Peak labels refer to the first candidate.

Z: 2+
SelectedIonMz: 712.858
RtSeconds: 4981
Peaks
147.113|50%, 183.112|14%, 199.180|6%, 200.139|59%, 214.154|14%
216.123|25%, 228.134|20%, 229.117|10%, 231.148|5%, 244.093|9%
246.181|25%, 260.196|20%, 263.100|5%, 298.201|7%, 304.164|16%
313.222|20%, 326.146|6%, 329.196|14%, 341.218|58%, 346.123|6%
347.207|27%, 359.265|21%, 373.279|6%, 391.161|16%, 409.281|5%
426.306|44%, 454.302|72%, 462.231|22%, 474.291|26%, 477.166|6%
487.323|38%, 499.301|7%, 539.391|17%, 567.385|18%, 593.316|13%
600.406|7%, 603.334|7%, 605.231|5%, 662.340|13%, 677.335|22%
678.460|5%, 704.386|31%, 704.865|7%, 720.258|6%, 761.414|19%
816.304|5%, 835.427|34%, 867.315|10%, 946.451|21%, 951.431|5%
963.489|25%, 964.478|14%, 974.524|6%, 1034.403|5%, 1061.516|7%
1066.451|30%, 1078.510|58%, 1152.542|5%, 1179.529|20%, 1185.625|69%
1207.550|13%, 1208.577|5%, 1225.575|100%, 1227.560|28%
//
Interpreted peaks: 147.113: y1+, 183.112: b2-NH3+, 200.139: b2+, 229.117: internal DL, 244.093: internal DQ, 246.181: y2+, 263.100: internal FD, 329.196: b3-H2O+, 346.123: internal TED, 347.207: b3+, 359.265: y3+, 391.161: internal FDQ, 462.231: b4+, 474.291: y4+, 477.166: internal MTED, 603.334: y5+, 677.335: y11++, 704.386: y6+, 835.427: y7+, 946.451: y8-NH3+, 951.431: b8+, 963.489: y8+, 1066.451: b9+, 1078.510: y9+, 1179.529: b10+, 1225.575: y10+
Best candidate: AKFDQMTEDLVK (prob. 0.99)
Modified residues: none; Bonds covered: 11 of 11; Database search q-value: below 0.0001; Protein match: Chaperone protein DnaK (dnaK, Q6MNF8); Protein positions: 295-306; Protein's organism: Bdellovibrio bacteriovorus; Stretches of unproven order: none

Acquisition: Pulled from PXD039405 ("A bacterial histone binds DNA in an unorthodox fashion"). Conditions of this sample: organism: Bdellovibrio bacteriovorus; material: cells; extract: whole cell extract; method: Q Exactive, HCD, 120 min gradient. Proteolytic enzyme: trypsin. For these spectra the fragmentation method was HCD.